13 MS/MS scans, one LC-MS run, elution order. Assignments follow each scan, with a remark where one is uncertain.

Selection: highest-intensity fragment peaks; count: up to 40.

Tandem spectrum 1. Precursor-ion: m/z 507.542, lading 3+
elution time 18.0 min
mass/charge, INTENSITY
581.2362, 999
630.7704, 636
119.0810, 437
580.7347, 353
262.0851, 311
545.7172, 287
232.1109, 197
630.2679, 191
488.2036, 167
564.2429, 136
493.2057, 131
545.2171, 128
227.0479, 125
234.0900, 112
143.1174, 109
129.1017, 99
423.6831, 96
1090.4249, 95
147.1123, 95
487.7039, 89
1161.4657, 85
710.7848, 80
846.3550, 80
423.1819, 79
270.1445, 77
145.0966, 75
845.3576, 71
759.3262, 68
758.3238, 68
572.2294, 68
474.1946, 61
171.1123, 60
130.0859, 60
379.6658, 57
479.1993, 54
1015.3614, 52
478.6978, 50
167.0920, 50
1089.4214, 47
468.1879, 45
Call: TC[+57.0215]VADESH[+57.0215]AGC[+57.0215]EK - 75%
Labelled peaks:
y1-H2O 129.1017
y1-NH3 130.0859
y1 147.1123
a2 234.0900
b2 262.0851
y6++ 379.6658
y7++ 423.1819
y8-H2O++ 478.6978
y8-H2O++ isotope 479.1993
y8++ 487.7039
y4 493.2057
y9++ 545.2171
y5 564.2429
y10++ 580.7347
y11++ 630.2679
y6 758.3238
y7 845.3576
y9 1089.4214

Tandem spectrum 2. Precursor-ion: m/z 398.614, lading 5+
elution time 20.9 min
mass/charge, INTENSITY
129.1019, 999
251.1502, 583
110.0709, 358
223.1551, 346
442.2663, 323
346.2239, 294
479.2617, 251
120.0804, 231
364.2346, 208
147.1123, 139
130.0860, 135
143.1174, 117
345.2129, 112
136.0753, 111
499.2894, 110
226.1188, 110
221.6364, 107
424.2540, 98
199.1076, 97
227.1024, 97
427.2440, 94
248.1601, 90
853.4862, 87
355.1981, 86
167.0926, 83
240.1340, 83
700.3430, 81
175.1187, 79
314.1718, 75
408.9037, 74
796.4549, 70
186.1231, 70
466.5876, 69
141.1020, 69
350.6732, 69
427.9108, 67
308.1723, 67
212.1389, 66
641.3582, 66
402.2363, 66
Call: HLLDNDGKDKPE[+57.0215]KPPTK - 40%; or HLLDNDGKDKPEK[+57.0215]PPTK - 15%; or HLLDNDGKD[+57.0215]KPEKPPTK - 10%
Positional isomers that this scan does not fully resolve.
Labelled peaks for the first candidate:
Imm-H 110.0709
y1-H2O 129.1019
y1-NH3 130.0860
y1 147.1123
int. GK 186.1231
int. PT 199.1076
y4++ 221.6364
a2 223.1551
b4++ 240.1340
y2 248.1601
b2 251.1502
y3 345.2129
b3-H2O 346.2239
b3 364.2346
y10+++ 408.9037
y4-H2O 424.2540
y7++ 427.2440
y11+++ 427.9108
y4 442.2663
b4 479.2617
y11++ 641.3582
y7 853.4862

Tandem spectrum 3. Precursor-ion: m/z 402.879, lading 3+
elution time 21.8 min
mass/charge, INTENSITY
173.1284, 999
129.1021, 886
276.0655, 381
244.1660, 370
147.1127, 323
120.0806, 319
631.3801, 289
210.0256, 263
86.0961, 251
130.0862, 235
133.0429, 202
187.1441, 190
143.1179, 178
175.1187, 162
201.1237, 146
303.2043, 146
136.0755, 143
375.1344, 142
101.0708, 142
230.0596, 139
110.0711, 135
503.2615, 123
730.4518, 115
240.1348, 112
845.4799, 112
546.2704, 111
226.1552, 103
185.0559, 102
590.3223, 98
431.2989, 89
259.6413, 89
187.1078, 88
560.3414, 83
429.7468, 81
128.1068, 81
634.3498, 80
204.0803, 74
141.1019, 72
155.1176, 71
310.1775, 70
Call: TVC[+57.0215]DVAEKGVK via the M+1 peak - 99%
Labelled peaks:
y1-H2O 129.1021
y1-NH3 130.0862
Imm-C(cam) 133.0429
y1 147.1127
a2 173.1284
b2 201.1237
y3 303.2043
int. VC[+57.0215]D 375.1344
y4 431.2989
y9++ 503.2615
y5 560.3414
y6 631.3801
y7 730.4518
y8 845.4799

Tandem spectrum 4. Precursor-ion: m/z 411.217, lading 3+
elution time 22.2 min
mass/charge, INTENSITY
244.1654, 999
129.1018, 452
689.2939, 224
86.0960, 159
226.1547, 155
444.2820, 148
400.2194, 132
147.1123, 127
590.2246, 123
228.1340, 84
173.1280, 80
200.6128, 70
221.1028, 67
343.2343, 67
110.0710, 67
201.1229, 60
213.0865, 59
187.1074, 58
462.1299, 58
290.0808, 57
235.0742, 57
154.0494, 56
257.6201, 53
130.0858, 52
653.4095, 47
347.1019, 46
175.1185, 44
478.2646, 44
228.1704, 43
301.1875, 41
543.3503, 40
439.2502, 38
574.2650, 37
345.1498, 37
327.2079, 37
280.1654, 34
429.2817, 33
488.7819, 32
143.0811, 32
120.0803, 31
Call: no peptide assigned

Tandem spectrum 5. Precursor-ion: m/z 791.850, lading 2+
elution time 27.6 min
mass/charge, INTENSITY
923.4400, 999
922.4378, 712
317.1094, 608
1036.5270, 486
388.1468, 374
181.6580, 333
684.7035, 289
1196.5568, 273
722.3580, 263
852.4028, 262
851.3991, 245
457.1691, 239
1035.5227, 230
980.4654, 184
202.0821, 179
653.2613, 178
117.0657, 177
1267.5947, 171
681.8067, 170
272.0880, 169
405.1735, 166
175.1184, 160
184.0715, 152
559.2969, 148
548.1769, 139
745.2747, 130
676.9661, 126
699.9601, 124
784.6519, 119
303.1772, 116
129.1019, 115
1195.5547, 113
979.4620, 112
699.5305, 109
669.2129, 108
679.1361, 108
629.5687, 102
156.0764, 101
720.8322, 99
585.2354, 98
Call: [+57.0215]-SGDAC[+57.0215]IAEYQQAGR - 75%
Labelled peaks:
a1 117.0657
y1 175.1184
b2-H2O 184.0715
b2 202.0821
y3 303.1772
b3 317.1094
b4 388.1468
b5 548.1769
y5 559.2969
y6 722.3580
y7 851.3991
y7 isotope 852.4028
y8 922.4378
y9 1035.5227
y10 1195.5547

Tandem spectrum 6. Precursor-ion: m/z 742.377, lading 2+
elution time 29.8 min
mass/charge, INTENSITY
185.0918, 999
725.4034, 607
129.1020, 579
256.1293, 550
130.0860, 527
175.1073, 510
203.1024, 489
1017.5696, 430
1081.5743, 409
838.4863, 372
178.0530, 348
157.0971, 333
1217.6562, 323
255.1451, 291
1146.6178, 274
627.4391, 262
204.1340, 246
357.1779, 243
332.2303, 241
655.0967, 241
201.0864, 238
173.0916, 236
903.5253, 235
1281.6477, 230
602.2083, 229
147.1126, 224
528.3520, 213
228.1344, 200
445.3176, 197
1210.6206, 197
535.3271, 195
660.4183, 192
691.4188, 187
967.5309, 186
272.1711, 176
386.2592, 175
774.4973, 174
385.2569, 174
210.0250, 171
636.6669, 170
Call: TTAENEFVM[+15.9949]LK[+57.0215]K - 75%
Labelled peaks:
y1-H2O 129.1020
y1-NH3 130.0860
y1 147.1126
int. TA 173.0916
a2 175.1073
b2-H2O 185.0918
int. AE 201.0864
b2 203.1024
b3-H2O 256.1293
y2 332.2303
y3 445.3176
y4-CH4SO 528.3520
y5 691.4188
y6 838.4863
y7 967.5309
y8-CH4SO 1017.5696
y8 1081.5743
y9-CH4SO 1146.6178
y9 1210.6206
y10-CH4SO 1217.6562
y10 1281.6477

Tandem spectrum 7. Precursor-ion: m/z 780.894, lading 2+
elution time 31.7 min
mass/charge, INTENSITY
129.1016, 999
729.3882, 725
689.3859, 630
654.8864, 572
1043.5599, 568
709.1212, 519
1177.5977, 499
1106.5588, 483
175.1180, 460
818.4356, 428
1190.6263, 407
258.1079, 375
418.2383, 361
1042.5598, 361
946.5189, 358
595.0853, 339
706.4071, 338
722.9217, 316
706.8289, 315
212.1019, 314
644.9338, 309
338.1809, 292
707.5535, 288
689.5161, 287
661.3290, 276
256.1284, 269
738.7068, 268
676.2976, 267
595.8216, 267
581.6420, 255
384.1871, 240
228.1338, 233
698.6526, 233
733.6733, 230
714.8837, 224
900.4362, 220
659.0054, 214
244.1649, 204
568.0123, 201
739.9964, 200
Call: [+27.9949]-NIQAC[+57.0215]KELAQTTR - 75%
Labelled peaks:
y1 175.1180
a2 228.1338
b2 256.1284
b3 384.1871
y6 689.3859
y7 818.4356
y8 946.5189
y9 1106.5588
y10 1177.5977

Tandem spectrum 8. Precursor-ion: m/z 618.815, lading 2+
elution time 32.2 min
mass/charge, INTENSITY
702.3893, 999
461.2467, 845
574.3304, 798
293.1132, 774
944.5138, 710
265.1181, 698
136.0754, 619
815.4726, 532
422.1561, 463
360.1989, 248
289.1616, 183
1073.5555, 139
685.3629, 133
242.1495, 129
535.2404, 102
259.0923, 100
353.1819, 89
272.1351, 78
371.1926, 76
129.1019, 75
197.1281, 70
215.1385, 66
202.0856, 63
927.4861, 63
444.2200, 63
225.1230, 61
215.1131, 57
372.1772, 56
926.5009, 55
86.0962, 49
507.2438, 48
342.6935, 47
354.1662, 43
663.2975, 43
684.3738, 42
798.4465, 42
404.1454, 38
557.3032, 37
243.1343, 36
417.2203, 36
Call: no confident match

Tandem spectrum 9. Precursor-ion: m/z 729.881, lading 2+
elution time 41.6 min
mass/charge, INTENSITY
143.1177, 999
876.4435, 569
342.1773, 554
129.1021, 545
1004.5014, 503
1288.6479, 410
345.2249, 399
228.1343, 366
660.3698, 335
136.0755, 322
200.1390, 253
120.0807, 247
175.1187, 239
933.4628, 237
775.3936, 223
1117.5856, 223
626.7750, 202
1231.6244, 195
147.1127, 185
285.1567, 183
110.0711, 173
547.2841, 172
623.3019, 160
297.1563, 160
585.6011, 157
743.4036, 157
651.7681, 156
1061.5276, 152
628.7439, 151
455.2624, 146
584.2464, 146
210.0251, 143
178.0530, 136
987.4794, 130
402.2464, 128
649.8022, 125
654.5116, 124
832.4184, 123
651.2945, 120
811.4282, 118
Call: [+57.0215]-IGNLQTDLSDGLR - 85%
Labelled peaks:
a1 143.1177
y1 175.1187
a2 200.1390
b2 228.1343
int. GNL 285.1567
b3 342.1773
y3 345.2249
b4 455.2624
y5 547.2841
y6 660.3698
y7 775.3936
y8 876.4435
y9-NH3 987.4794
y9 1004.5014
y10 1117.5856
y11 1231.6244
y12 1288.6479

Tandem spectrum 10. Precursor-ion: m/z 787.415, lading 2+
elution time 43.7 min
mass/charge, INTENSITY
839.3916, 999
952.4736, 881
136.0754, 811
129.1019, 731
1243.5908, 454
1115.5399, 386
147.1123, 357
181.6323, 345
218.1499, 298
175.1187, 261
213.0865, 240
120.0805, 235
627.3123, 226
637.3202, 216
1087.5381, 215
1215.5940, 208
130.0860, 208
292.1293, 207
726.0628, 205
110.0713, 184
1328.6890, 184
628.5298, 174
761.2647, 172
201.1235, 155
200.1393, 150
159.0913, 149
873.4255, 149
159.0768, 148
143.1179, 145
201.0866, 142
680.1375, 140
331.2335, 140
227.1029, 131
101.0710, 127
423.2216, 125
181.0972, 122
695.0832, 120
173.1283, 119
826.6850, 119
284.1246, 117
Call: [+27.9949]-LAREEPDIYQIAK - 70%
Labelled peaks:
Imm-Q 101.0710
y1-H2O 129.1019
y1-NH3 130.0860
Imm-Y 136.0754
y1 147.1123
y2-H2O 200.1393
y2-NH3 201.1235
int. PD 213.0865
y2 218.1499
int. EP 227.1029
int. YQ 292.1293
y3 331.2335
b5 627.3123
b7 839.3916
b8 952.4736
a9 1087.5381
b9 1115.5399
a10 1215.5940
b10 1243.5908

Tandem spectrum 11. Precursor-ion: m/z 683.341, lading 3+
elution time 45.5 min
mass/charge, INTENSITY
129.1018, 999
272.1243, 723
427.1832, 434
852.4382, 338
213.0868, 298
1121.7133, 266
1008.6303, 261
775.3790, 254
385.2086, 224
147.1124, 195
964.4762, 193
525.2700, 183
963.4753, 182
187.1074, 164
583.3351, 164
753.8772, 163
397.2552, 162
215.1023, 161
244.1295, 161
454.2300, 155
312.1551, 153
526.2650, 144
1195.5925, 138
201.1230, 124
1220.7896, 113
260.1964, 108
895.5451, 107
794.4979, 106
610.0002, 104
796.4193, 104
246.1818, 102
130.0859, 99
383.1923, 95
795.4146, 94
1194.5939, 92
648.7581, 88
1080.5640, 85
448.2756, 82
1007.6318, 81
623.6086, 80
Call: [+57.0215]-VDISAPDVDVQGPDWHLK - 65%; or VD[+57.0215]ISAPDVDVQGPDWHLK - 10%
Positional isomers that this scan does not fully resolve.
Labelled peaks for the first candidate:
a1 129.1018
y1-NH3 130.0859
y1 147.1124
int. DV-CO 187.1074
int. IS 201.1230
int. PD 213.0868
int. DV 215.1023
a2 244.1295
y2 260.1964
b2 272.1243
int. PDV 312.1551
int. APDV 383.1923
b3 385.2086
y3 397.2552
int. PDVD 427.1832
b4-H2O 454.2300
b5-H2O 525.2700
y4 583.3351
y6 795.4146
y7 852.4382
y8-NH3 963.4753
y8-NH3 isotope 964.4762
y10 1194.5939

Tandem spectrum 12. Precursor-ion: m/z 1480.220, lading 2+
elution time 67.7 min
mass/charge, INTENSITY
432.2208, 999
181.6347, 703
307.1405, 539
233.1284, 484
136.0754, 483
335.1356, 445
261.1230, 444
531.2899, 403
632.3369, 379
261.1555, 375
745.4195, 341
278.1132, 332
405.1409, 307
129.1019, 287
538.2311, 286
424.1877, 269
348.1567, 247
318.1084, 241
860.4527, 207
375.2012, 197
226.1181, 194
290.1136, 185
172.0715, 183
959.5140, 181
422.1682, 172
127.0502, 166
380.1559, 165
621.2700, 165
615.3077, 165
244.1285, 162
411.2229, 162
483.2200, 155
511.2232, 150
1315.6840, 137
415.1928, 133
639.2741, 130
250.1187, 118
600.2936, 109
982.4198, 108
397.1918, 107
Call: [+57.0215]-NYSPYYNTIDDLKDQIVDLTVGNNK - 65%
Labelled peaks:
y1-H2O 129.1019
Imm-Y 136.0754
b1 172.0715
int. PY-CO 233.1284
y2-NH3 244.1285
int. YN-CO 250.1187
int. PY 261.1230
y2 261.1555
int. YN 278.1132
a2 307.1405
b2-NH3 318.1084
b2 335.1356
int. YSP 348.1567
y3 375.2012
b3-NH3 405.1409
y4-NH3 415.1928
b3 422.1682
int. PYY 424.1877
y4 432.2208
int. YSPY 511.2232
y5 531.2899
int. PYYN 538.2311
y6-NH3 615.3077
y6 632.3369
int. PYYNT 639.2741
y7 745.4195
y8 860.4527
y9 959.5140
y12 1315.6840

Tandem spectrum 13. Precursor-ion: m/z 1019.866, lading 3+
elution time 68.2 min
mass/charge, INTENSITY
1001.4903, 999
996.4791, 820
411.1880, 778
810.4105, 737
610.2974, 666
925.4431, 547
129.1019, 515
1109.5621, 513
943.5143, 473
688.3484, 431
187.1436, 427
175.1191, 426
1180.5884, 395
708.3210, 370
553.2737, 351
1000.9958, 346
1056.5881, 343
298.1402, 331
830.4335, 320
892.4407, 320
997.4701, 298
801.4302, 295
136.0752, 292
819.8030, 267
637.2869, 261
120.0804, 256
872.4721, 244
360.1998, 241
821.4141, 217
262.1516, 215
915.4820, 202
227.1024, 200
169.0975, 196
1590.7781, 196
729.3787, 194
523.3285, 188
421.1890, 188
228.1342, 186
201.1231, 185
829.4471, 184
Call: LAAPAVC[+57.0215]FIIPPTDPEALALADSLGSQYR via the M+1 peak - 90%
Labelled peaks:
Imm-F 120.0804
Imm-Y 136.0752
int. AP 169.0975
y1 175.1191
int. SL 201.1231
int. PE 227.1024
int. PEA 298.1402
int. PPTD 411.1880
int. C[+57.0215]FI 421.1890
b6 523.3285
y4 553.2737
y5 610.2974
int. PPTDPE 637.2869
int. PAVC[+57.0215]FI 688.3484
y7 810.4105
b8 830.4335
y8 925.4431
b9 943.5143
y9 996.4791
y19++ 1000.9958
y19++ isotope 1001.4903
b10 1056.5881
y10 1109.5621
y11 1180.5884

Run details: The biological source of the sample is Mus musculus. Experimental condition: material: keratinocytes; genotype: Cre-inducible TurboID-MAP3K1 transgenic. The digestion used trypsin. MS instrument: Orbitrap Eclipse | fragmentation: HCD.